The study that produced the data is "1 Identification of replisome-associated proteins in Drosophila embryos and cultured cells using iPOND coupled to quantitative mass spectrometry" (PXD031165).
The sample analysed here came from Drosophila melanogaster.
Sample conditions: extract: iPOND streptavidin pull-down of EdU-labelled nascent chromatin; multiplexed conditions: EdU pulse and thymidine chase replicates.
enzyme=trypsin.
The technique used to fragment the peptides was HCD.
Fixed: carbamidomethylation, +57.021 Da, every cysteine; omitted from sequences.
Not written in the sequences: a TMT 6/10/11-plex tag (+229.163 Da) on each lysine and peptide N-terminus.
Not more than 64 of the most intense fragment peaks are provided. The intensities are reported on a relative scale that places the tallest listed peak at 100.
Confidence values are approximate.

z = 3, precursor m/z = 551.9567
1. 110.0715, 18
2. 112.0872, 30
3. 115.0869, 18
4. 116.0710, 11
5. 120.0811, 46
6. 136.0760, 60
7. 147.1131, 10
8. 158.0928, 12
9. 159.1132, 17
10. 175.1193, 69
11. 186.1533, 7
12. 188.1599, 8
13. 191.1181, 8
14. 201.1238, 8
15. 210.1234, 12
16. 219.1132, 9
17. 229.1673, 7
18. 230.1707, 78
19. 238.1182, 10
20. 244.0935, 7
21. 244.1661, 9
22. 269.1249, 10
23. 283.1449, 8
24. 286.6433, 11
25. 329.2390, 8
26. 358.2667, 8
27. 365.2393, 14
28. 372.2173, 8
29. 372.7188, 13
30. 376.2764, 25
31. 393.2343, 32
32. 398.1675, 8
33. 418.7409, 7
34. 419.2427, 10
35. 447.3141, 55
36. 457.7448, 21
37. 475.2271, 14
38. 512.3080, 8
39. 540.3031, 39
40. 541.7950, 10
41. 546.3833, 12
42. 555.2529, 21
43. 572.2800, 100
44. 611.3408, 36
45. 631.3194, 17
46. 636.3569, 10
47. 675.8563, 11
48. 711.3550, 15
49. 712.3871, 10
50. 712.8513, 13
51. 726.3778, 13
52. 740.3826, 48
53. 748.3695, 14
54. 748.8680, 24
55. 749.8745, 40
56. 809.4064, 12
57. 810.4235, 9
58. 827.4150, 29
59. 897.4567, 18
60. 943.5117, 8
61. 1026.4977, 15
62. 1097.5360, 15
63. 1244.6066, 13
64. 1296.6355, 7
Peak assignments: imm(R-NH3) at 112.09, imm(F) at 120.08, imm(Y) at 136.08, y1-NH3 at 158.09, y1 at 175.12, internal FA-CO at 191.12, internal FA at 219.11, whole tag at 230.17, y4^2+ at 238.12, internal NE at 244.09, internal PGN at 269.12, y5^2+ at 286.64, a1 at 365.24, b1 at 393.23, internal PGNE at 398.17, y8^2+ at 457.74, y4 at 475.23, a2 at 512.31, b2 at 540.30, b7^2+ at 541.80, y5-NH3 at 555.25, y5 at 572.28, b3 at 611.34, y11^2+ at 631.32, b10^2+ at 675.86, y6-NH3 at 711.36, a4 at 712.39, b4 at 740.38, b5-H2O at 809.41, y7-NH3 at 810.42, b5 at 827.42, y8-NH3 at 897.46, y9-NH3 at 1026.50, y10-NH3 at 1097.54, y11-NH3 at 1244.61
Best hit: YFAESVRPGNER (very high, 99%)
Formula: C70[13C]4H113N20[15N]O22 | Monoisotopic mass: 1652.8474 Da | Cleavages seen: 9 of 11 | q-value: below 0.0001 | Measured neutral mass: 1652.848 Da